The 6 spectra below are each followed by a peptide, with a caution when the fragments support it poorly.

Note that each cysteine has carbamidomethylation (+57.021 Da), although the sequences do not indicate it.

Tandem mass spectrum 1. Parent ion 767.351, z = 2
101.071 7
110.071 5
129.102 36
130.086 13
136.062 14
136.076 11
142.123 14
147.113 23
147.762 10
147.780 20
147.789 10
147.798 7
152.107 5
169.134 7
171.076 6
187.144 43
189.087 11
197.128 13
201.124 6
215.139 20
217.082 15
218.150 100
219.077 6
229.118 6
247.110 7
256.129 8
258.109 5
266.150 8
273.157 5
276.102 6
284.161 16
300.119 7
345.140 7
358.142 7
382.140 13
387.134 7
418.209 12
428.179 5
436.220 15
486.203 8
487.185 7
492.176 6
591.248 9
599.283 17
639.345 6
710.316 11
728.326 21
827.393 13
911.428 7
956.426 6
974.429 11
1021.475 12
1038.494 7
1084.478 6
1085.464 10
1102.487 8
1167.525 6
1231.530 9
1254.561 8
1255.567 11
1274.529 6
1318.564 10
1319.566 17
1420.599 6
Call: no confident match

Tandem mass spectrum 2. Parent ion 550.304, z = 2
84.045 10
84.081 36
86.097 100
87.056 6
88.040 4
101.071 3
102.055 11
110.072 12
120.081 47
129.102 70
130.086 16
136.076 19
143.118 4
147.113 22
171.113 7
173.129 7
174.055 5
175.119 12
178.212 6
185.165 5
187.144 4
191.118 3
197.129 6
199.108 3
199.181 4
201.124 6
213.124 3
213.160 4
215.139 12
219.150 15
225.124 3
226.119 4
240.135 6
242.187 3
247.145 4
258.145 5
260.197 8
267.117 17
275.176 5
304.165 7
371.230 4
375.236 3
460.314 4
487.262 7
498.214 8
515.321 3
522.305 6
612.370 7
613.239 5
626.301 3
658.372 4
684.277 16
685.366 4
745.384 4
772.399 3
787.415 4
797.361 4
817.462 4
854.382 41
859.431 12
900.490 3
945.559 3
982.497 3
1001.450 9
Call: unassigned

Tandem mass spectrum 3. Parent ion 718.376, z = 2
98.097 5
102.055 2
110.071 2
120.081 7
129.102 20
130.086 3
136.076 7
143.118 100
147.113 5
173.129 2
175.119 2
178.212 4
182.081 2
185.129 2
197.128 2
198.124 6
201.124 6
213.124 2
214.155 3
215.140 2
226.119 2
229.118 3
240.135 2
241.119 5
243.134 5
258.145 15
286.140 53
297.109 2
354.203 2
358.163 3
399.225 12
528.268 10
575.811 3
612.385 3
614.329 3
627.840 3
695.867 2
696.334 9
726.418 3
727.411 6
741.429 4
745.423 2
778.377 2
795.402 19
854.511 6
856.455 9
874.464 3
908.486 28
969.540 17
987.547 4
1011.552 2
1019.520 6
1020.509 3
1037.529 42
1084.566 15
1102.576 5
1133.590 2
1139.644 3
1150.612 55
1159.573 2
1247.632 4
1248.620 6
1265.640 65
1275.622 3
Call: DIGIESGPIKIIT[Phospho]
Confidence in the match: uncertain
Also possible: DIGIES[Phospho]GPIKIIT - uncertain
These differ only in where the modification sits.
Peak assignments (best match):
  102.055 y1-H3PO4+
  201.124 a2+
  215.140 y2-H3PO4+
  229.118 b2+
  258.145 a3+
  286.140 b3+
  399.225 b4+
  528.268 b5+
  575.811 y10++
  908.486 y8+
  1019.520 y9-H2O+
  1020.509 y9-NH3+
  1037.529 y9+
  1133.590 y10-NH3+
  1150.612 y10+

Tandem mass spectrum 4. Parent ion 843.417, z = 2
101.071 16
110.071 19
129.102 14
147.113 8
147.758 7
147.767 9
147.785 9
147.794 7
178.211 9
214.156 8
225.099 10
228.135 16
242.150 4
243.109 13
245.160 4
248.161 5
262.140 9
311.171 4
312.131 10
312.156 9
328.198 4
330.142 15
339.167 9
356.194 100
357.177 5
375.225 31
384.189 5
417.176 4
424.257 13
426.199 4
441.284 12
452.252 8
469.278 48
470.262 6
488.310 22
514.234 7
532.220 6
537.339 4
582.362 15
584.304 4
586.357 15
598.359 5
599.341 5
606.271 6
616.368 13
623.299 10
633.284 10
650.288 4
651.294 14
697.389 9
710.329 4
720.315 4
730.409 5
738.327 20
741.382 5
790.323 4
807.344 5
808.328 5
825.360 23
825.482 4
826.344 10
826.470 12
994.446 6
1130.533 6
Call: no confident match

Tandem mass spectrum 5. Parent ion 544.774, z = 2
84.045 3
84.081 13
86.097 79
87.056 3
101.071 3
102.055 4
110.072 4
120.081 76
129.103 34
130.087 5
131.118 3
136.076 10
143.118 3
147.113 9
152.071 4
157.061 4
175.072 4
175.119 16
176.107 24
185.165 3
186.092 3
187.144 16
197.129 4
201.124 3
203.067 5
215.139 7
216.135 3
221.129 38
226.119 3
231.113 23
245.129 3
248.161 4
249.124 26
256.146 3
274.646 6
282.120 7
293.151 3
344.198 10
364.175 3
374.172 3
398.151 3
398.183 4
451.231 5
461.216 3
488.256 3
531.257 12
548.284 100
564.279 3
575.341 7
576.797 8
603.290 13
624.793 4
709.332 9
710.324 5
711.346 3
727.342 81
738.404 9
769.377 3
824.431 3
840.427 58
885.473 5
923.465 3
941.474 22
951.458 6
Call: none found

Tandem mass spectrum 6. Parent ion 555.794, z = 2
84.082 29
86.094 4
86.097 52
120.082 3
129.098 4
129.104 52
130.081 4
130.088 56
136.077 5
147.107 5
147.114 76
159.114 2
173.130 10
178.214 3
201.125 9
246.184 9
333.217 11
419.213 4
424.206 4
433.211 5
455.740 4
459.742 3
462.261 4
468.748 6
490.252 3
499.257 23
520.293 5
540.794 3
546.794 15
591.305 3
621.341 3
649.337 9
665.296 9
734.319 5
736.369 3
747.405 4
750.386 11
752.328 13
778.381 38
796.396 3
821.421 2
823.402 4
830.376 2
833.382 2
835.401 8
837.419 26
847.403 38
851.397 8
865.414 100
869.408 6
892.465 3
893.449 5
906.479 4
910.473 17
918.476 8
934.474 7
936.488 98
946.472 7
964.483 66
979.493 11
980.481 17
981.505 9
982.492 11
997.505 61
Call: IKNT[Phospho]GIASVK
Confidence in the match: probable
PTMs: phosphorylation on T4
Intensity explained: 79%
Peak assignments:
  84.082 imm. K-NH3
  86.097 imm. L/I
  129.104 y1-H2O+
  130.088 y1-NH3+
  147.114 y1+
  246.184 y2+
  333.217 y3+
  424.206 b8-H2O++
  433.211 b8++
  490.252 y9-H2O++
  499.257 y9++
  546.794 precursor-H2O++
  750.386 a7+
  778.381 b7+
  837.419 a8+
  847.403 b8-H2O+
  851.397 y8-H2O+
  865.414 b8+
  869.408 y8+
  936.488 a9+
  946.472 b9-H2O+
  964.483 b9+
  979.493 y9-H2O+
  980.481 y9-NH3+
  997.505 y9+

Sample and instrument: Source species: Borreliella burgdorferi.